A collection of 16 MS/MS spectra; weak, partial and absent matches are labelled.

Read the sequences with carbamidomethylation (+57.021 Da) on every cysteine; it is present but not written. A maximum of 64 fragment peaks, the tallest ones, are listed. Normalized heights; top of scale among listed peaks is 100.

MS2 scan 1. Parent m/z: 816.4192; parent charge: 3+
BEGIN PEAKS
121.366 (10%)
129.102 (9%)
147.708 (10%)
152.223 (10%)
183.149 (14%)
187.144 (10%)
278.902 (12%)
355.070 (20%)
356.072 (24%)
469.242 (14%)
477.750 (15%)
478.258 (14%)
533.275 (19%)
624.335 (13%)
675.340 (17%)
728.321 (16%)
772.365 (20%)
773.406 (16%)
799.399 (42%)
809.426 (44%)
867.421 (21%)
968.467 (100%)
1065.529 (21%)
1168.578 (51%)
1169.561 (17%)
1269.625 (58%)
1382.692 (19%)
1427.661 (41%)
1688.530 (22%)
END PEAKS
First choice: HKVDTLDQQLTSITNENSYLK (90%)
Order not fixed by the main ion series: H1-D7, S12-I13, N15-E16, N17-K21
Marked peaks:
y8	968.467
y11	1269.625
y10	1168.578
b7	809.426
b9	1065.529
y7	867.421
b9 2+	533.275
y12	1382.692
b12-NH3 2+	675.340
b8 2+	469.242
y5	624.335
y1-H2O	129.102

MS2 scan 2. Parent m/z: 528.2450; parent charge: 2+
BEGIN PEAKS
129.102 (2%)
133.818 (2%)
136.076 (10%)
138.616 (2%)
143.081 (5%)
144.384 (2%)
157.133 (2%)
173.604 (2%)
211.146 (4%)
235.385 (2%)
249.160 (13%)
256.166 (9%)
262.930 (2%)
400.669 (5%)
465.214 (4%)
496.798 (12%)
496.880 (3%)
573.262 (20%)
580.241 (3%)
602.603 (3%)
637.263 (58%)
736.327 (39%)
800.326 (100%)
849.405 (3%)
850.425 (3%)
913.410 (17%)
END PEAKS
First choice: AAIYGDM(+15.99)GNK (99%)
Order not fixed by the main ion series: M7-K10
Marked peaks:
y7	800.326
y6	637.263
y7-CH4SO	736.327
b6-H2O	573.262
y8	913.410
imm. Y	136.076
b3	256.166
b2	143.081
y7 2+	400.669
y4	465.214
y5	580.241
y1-H2O	129.102

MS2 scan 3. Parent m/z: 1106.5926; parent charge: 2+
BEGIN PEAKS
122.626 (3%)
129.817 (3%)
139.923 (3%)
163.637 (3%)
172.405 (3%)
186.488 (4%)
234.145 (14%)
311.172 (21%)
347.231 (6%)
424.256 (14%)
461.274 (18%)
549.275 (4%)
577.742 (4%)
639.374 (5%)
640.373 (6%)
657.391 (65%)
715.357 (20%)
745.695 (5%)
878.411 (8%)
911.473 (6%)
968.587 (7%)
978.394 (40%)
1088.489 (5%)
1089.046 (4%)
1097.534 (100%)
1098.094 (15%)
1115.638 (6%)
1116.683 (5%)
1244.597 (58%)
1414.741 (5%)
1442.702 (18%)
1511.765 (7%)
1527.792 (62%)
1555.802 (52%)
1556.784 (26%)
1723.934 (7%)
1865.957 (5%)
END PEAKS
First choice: REPAFNPVADFPTLPVNLSK (90%)
Order not fixed by the main ion series: R1-N6, P7-V8, A9-D10, P12-T13, P15-V16, S19-K20
Marked peaks:
b10	1097.534
y6	657.391
a14	1527.792
b11	1244.597
b14	1555.802
internal NPV	311.172
b6	715.357
y4	461.274
b13	1442.702
prec-NH3 2+	1098.094
y2	234.145
internal LPVN	424.256
y9	968.587
y10	1115.638
y3	347.231
y6-NH3	640.373
b8	911.473
b17	1865.957
y6-H2O	639.374
b10 2+	549.275

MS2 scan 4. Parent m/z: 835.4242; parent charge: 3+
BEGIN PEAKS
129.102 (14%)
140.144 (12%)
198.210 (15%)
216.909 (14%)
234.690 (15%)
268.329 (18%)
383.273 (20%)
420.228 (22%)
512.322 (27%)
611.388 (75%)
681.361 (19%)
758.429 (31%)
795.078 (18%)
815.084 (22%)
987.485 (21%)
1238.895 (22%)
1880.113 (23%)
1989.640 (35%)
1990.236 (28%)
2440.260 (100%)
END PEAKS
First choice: RILEVM(+15.99)QQEANNTNKGEICLK (90%)
Order not fixed by the main ion series: R1-L3, Q7-I18, C19-K21
Marked peaks:
b5	611.388
b6	758.429
b4	512.322
y3	420.228
b3	383.273
y1-H2O	129.102

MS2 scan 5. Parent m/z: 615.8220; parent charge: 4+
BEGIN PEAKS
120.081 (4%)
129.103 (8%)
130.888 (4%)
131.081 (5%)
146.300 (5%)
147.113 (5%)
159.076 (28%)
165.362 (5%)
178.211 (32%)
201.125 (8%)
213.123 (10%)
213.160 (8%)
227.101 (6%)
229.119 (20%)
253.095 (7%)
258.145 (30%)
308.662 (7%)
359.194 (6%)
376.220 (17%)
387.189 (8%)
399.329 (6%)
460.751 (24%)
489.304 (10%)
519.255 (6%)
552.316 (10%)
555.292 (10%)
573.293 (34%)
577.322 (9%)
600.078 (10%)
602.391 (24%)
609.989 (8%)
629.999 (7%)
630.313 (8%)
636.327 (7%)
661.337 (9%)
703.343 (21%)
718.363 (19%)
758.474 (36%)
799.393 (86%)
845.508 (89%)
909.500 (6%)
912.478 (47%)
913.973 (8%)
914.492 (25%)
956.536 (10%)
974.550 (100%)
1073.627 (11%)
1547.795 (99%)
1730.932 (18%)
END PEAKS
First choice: LRDTSPELINHRDPLSPPM(+15.99)QK (99%)
Order not fixed by the main ion series: L1-S5, P6-E7, H11-D13, P14-L15, P18-Q20
Marked peaks:
b13	1547.795
b7	799.393
b8	912.478
b5	573.293
y2-NH3	258.145
y6	703.343
y12 2+	718.363
y5-CH4SO	552.316
b5-H2O	555.292
y11 2+	661.337
b16-H2O 2+	913.973
b11-NH3 2+	630.313
internal LS	201.125
y1-H2O	129.103
y5 2+	308.662
y16 3+	629.999
y4	519.255
internal PE	227.101
y1	147.113

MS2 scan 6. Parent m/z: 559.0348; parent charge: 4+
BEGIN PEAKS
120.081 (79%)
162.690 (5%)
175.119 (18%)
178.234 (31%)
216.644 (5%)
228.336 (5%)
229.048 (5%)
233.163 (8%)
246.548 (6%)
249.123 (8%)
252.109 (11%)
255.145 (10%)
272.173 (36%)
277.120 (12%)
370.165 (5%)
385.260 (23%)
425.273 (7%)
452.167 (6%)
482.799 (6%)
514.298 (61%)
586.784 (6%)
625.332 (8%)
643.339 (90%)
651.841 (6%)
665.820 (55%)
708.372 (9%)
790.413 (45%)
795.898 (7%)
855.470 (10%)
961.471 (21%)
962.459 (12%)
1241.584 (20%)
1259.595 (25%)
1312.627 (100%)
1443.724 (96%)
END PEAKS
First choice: HNQTVMIHPNSALFEELPR (99%)
Order not fixed by the main ion series: H1-N2, Q3-H8, P9-N10
Marked peaks:
b12-H2O	1312.627
b13	1443.724
y5	643.339
imm. F	120.081
y4	514.298
b12 2+	665.820
y6	790.413
y2	272.173
b11	1259.595
y3	385.260
b8	961.471
b11-H2O	1241.584
y1	175.119
internal FE	277.120
b2	252.109
y2-NH3	255.145
internal FE-CO	249.123
y5-H2O	625.332
b14 2+	795.898
b10 2+	586.784

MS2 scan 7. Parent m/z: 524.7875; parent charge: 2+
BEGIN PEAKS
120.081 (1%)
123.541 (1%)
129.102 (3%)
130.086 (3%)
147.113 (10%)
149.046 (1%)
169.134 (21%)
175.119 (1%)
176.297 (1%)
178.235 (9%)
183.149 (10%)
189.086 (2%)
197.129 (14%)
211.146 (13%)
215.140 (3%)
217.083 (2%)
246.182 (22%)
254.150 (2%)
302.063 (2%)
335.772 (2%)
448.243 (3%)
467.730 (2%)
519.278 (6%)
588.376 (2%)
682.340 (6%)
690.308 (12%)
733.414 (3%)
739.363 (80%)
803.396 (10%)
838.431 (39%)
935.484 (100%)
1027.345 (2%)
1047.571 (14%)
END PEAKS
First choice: IPVGYASDVK (99%)
Order not fixed by the main ion series: S7-D8
Marked peaks:
y9	935.484
y7	739.363
y8	838.431
y2	246.182
internal PV-CO	169.134
internal PV	197.129
b2	211.146
y1	147.113
b8	803.396
a2	183.149
y6	682.340
y5	519.278
y1-H2O	129.102
y1-NH3	130.086
y4	448.243
internal PVG	254.150

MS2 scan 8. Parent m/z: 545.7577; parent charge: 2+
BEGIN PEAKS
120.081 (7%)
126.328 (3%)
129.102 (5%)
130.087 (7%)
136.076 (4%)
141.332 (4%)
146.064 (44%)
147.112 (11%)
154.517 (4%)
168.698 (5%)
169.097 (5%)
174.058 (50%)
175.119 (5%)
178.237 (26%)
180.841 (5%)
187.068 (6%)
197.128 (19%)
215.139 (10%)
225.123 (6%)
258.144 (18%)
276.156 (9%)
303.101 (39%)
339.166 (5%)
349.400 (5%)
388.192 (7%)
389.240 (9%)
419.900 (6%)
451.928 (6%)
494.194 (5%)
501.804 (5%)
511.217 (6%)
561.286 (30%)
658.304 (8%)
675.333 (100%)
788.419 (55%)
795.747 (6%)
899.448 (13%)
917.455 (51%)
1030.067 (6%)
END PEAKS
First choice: (+42.01)-MELNGDLEK (99%)
Order not fixed by the main ion series: G5-D6
Marked peaks:
y6	675.333
y7	788.419
y8	917.455
b1	174.058
a1	146.064
b2	303.101
y5	561.286
y2-H2O	258.144
y8-H2O	899.448
y1	147.112
y3	389.240
y2	276.156
y6-NH3	658.304
a3	388.192
y1-NH3	130.087
y1-H2O	129.102

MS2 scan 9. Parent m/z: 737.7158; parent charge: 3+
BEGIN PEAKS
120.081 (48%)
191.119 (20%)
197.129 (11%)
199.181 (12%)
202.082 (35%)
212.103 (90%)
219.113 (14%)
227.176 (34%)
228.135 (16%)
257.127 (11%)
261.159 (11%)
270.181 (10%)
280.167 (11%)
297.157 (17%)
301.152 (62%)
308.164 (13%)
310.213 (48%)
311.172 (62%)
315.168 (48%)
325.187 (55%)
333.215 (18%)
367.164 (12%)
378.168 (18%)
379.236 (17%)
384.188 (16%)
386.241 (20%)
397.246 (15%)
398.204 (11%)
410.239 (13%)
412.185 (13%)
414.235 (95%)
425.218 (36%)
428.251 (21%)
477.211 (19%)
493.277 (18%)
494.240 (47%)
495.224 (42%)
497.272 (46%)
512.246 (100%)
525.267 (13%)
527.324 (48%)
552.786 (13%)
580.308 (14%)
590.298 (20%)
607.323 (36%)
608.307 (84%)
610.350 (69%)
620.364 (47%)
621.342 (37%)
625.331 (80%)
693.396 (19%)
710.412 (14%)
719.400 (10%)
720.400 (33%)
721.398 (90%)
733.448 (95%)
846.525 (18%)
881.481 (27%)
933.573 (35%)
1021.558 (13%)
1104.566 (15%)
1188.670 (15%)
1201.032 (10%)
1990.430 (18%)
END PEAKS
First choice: FADGACVATLGNTSILSTVVSK (90%)
Order not fixed by the main ion series: F1-A2, D3-A8, T9-T13, S17-V19, V20-K22
Marked peaks:
y7	733.448
imm. F	120.081
y6	620.364
y9	933.573
a2	191.119
y8	846.525
y3	333.215
y12-NH3	1188.670
y14 2+	710.412
b2	219.113

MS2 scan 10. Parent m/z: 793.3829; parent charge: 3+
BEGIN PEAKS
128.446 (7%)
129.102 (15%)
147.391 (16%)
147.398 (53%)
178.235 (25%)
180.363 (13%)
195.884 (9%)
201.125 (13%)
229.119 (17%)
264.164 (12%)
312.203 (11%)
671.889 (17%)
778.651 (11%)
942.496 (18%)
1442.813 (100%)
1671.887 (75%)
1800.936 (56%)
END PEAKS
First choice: VESDM(+15.99)EGGDTPALYQVLPERR (60%)
Marked peaks:
y12	1442.813
y15	1671.887
y16	1800.936
b2	229.119
a2	201.125

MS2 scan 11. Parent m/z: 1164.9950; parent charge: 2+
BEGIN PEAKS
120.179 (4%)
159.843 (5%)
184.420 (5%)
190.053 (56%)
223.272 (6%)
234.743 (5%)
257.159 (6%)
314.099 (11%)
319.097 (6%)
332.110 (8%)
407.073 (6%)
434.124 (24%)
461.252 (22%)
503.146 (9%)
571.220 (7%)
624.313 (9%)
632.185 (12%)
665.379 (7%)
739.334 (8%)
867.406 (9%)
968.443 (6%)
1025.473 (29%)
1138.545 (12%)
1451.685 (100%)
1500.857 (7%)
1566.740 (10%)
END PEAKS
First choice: (+42.01)-M(+15.99)EDSELDPSELGTQDYWQK (99%)
Order not fixed by the main ion series: S4-D7, P8-E10, W17-K19
Marked peaks:
y12	1451.685
b1	190.053
y8	1025.473
b3	434.124
y3	461.252
y9	1138.545
b5-H2O	632.185
internal EDS-H2O	314.099
y4	624.313
b4-H2O	503.146
y6	867.406
y5	739.334
internal EDS	332.110
y7	968.443
b2	319.097
y2-H2O	257.159

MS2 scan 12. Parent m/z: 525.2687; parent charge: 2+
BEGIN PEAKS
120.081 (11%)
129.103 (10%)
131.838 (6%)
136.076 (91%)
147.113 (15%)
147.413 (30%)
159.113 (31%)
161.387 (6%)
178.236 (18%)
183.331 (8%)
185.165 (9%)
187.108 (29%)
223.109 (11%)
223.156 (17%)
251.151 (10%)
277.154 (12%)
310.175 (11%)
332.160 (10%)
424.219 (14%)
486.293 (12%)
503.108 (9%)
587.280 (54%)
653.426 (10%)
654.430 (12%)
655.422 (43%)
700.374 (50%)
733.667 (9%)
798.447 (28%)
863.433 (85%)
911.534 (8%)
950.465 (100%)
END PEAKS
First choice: VSYLYNYK (99%)
Order not fixed by the main ion series: none
Marked peaks:
y7	950.465
imm. Y	136.076
y6	863.433
y4	587.280
y5	700.374
a2	159.113
b2	187.108
y1	147.113
y3	424.219
internal YL	277.154
y2	310.175
y1-H2O	129.103
b3-H2O	332.160

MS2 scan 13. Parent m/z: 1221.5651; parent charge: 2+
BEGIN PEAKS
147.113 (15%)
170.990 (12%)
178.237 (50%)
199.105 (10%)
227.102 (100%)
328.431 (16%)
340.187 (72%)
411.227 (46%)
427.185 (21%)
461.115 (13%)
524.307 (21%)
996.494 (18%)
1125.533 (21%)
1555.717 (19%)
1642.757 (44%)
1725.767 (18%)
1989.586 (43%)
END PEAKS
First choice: AEPEIIM(+15.99)STNQSEIDEDITYK (90%)
Order not fixed by the main ion series: A1-E4, I5-M7, T9-S12, I14-D17, T19-Y20
Marked peaks:
internal PEI	340.187
y3	411.227
y14	1642.757
y9	1125.533
y4	524.307
b4	427.185
y13	1555.717
y8	996.494
y1	147.113

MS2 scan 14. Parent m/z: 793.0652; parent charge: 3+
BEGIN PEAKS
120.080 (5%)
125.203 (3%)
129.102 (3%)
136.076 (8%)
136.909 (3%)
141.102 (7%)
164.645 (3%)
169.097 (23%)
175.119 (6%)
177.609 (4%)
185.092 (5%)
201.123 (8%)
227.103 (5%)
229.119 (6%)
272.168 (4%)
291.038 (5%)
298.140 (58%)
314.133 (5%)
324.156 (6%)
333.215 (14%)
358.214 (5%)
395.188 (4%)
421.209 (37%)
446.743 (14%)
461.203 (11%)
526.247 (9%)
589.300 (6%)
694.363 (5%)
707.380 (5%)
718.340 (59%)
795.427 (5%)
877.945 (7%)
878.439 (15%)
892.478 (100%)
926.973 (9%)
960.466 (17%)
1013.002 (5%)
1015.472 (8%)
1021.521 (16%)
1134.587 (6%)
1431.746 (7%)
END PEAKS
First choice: VEPAEPPPEPAELEPTDFVSVK (90%)
Order not fixed by the main ion series: V1-E2, P3-E5, P7-E9, P10-L13, T16-V19, S20-K22
Marked peaks:
y8	892.478
internal EPA	298.140
internal EPPP	421.209
y9	1021.521
y16 2+ isotope	878.439
y8 2+	446.743
y3	333.215
internal PTDF	461.203
b5	526.247
a2	201.123
y16 2+	877.945
y13	1431.746
internal EPP	324.156
internal PAEPPP	589.300
b2	229.119
internal PTD	314.133
y7	795.427
imm. F	120.080
y1-H2O	129.102

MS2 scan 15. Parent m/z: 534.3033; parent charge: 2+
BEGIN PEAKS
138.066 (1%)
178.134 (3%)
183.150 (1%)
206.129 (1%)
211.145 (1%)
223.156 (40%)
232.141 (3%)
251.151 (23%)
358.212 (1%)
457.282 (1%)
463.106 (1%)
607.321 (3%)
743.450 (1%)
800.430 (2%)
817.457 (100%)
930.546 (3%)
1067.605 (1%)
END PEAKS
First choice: HIPIFVEGR (99%)
Order not fixed by the main ion series: P3-I4, F5-E7, G8-R9
Marked peaks:
y7	817.457
a2	223.156
b2	251.151
y5	607.321
y8	930.546
y2	232.141
y7-NH3	800.430
prec	1067.605
internal PIF	358.212
internal IP	211.145
internal PIFV	457.282
internal IP-CO	183.150

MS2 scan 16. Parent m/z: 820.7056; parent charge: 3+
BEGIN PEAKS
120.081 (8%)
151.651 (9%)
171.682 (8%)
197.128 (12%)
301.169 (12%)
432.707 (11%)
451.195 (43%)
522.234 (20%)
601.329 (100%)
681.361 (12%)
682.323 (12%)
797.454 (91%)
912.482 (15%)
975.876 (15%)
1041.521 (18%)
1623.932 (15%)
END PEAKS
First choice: QQQTAAAVMDMDEEDPVPEISR (60%)
Marked peaks:
y5	601.329
y7	797.454
y9	1041.521
y8	912.482
y5 2+	301.169
b7-NH3	682.323
internal PV	197.128

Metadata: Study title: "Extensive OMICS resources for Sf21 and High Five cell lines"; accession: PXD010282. The study covers Spodoptera frugiperda and Trichoplusia ni. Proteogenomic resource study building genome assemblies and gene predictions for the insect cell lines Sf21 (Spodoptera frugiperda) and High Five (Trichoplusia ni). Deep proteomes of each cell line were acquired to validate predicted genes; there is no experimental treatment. The protease here was trypsin. The software merged each recognised isotope cluster into one peak at charge 1.